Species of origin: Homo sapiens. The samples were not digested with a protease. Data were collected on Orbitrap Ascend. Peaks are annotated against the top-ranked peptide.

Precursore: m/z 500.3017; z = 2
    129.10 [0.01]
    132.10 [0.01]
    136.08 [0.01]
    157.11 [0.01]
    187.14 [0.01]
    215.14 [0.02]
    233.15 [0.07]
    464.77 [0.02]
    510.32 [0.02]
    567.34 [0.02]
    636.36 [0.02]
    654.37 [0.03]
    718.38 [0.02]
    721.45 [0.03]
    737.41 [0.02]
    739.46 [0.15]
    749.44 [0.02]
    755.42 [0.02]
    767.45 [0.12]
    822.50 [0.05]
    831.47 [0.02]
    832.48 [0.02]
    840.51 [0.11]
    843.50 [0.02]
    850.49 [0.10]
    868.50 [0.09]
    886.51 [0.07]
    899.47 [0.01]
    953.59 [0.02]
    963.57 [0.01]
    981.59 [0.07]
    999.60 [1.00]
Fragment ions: 132.10 = y1; 233.15 = y2; 843.50 = y9; 510.32 = b5; 567.34 = b6; 654.37 = b7; 767.45 = b8; 868.50 = b9; 215.14 = y2-H2O; 636.36 = b7-H2O; 749.44 = b8-H2O; 850.49 = b9-H2O; 739.46 = a8; 840.51 = a9; 999.60 = precursor
Assignment: RPAGKGSITI
Match probability: 99%
Theoretical neutral mass: 998.5873 Da
Precursor mass error: +1.6 ppm
Matched intensity: 80%
Backbone bonds with an ion: 6 of 9
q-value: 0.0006
Order not fixed by the main ion series: P2-K5